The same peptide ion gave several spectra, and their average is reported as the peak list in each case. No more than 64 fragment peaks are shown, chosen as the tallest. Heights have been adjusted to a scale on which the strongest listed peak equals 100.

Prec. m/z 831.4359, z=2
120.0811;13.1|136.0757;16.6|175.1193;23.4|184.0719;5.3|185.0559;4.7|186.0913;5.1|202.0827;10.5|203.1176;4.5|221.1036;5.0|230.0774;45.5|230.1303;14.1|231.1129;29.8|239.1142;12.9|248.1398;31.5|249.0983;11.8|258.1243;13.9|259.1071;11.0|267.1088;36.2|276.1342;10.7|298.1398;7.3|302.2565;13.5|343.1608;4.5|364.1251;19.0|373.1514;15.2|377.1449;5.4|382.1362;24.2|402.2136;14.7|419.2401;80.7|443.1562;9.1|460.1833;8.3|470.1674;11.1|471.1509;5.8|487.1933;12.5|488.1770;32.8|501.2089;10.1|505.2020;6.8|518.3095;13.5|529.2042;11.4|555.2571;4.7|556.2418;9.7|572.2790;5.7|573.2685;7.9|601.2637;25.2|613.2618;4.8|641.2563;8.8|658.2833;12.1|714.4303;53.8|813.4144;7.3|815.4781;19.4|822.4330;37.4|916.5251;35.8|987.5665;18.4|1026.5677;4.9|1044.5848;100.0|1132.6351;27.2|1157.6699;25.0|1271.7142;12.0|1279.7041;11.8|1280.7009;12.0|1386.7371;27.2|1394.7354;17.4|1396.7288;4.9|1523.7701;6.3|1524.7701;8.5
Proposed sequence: QFN(+0.98)NIGATTPVVPFR, 85%; alternatively QFNN(+0.98)IGATTPVVPFR, 15%
Mods: deamidation on N3 | Formula: C76H116N20O22 | Calculated monoisotopic mass: 1660.8573 Da | Bond coverage: 11 of 14 | Species: Escherichia coli | Order taken from the database: Q1-F2, P10-V11, P13-F14
Peak annotations for the first candidate:
mz,ion
175.12,y1
419.24,y3
518.31,y4
714.43,y6
815.48,y7
916.53,y8
987.57,y9
1044.58,y10
1157.67,y11
1271.71,y12
1386.74,y13
276.13,b2
505.20,b4
402.21,y3-NH3
1026.57,y10-H2O
258.12,b2-H2O
259.11,b2-NH3
373.15,b3-H2O
487.19,b4-H2O
488.18,b4-NH3
601.26,b5-NH3
658.28,b6-NH3
248.14,a2
822.43,p-H2O++
202.08,int(N(+0.98)N-CO)
230.08,int(N(+0.98)N)
343.16,int(N(+0.98)NI)
377.14,int(FN(+0.98)N)
120.08,immonium F

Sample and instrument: The sample was prepared from Escherichia coli. The technique used to fragment the peptides was HCD.